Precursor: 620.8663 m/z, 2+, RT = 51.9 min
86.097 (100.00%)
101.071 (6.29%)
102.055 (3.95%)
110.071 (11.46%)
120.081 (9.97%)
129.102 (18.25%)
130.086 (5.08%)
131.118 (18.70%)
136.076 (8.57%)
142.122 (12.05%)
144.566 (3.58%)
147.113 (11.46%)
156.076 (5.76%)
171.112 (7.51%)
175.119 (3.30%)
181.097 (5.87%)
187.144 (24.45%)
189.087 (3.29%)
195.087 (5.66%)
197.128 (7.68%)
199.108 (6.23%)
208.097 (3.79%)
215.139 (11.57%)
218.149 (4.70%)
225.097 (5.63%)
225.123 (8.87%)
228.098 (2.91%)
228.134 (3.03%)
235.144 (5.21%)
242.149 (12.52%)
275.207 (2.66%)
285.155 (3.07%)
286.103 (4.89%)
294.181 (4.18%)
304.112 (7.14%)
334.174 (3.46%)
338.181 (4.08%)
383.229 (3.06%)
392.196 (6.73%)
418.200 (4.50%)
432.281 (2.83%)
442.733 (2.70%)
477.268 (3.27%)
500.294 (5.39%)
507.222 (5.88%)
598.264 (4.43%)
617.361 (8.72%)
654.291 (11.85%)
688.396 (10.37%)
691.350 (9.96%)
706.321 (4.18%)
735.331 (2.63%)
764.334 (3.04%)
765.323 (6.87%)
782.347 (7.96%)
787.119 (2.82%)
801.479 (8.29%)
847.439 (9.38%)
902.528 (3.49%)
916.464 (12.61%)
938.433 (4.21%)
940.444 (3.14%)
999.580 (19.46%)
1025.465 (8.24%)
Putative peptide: LQPTLAGQTALK
Certainty: firm, 99%
Elemental formula: C55H97N15O17
Monoisotopic mass: 1239.7187 Da
Precursor mass error: -0.5 ppm
Matched intensity: 41%
Backbone bonds with an ion: 7 of 11
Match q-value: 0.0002
Species: Dicentrarchus labrax
Stretches of unproven order: L1-Q2, G7-Q8, T9-L11
Identified fragments: 147.113 -> y1 +K, 432.281 -> y4 +TAL, 617.361 -> y6 +GQ, 688.396 -> y7 +A, 801.479 -> y8 +L, 902.528 -> y9 +T, 999.580 -> y10 +P, 500.294 -> y10++, 242.149 -> b2 +LQ, 129.102 -> y1-H2O, 130.086 -> y1-NH3, 225.123 -> b2-NH3, 383.229 -> int(PTLA), 86.097 -> L/I immonium, 101.071 -> Q immonium
Looks chimeric with: HVSPAGAAVGVPLTEEEAK [z=3] - 218.149 -> y2, 691.350 -> b8, 706.321 -> y6, 847.439 -> b10, 916.464 -> y8

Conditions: Sample source (organism): Dicentrarchus labrax. Sample details: material: liver; time: 85 days of feeding. Enzymatic digestion was performed using trypsin. Instrument for these spectra: Q Exactive.